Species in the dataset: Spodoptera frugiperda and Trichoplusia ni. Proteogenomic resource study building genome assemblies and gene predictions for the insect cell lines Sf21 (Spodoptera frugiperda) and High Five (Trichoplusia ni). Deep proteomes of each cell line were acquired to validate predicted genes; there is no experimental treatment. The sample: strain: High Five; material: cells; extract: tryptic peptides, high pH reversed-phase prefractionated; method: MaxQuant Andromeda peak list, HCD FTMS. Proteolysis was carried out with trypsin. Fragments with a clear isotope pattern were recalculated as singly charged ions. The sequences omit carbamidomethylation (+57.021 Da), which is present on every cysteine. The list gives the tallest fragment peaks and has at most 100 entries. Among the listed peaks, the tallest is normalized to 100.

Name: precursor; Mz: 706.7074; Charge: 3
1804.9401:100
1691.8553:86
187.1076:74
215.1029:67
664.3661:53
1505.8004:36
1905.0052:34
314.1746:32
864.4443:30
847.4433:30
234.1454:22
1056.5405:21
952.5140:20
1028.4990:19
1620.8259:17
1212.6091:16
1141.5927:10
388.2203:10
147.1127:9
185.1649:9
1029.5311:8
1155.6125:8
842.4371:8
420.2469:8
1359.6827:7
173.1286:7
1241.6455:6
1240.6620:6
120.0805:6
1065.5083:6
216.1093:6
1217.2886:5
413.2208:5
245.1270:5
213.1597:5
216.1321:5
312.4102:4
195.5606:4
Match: DVVIADSRAEVVAEPFSVSK, probability 0.99
Modifications: none; Formula: C93H152N24O32; Calculated monoisotopic mass: 2117.1004 Da; Share of listed intensity explained: 76%; Bonds covered: 12 of 19; From protein: Peptidyl-prolyl cis-trans isomerase (LOC113507560, A0A7E5X1C1); Residues: 182-201; Residues the ladder does not order: D1-V2, S7-E10, A13-E14, P15-F16, S17-V18
Assigned peaks: 120.08 imm(F) | 147.11 y1 | 185.16 VI-CO internal | 187.11 a2 | 213.16 VI internal | 215.10 b2 | 216.13 y2-H2O | 234.15 y2 | 245.13 PF internal | 314.17 b3 | 420.25 y4 | 664.37 y6 | 864.44 y8 | 952.51 y18++ | 1056.54 b10 | 1155.61 b11 | 1505.80 y14 | 1620.83 y15 | 1691.86 y16 | 1804.94 y17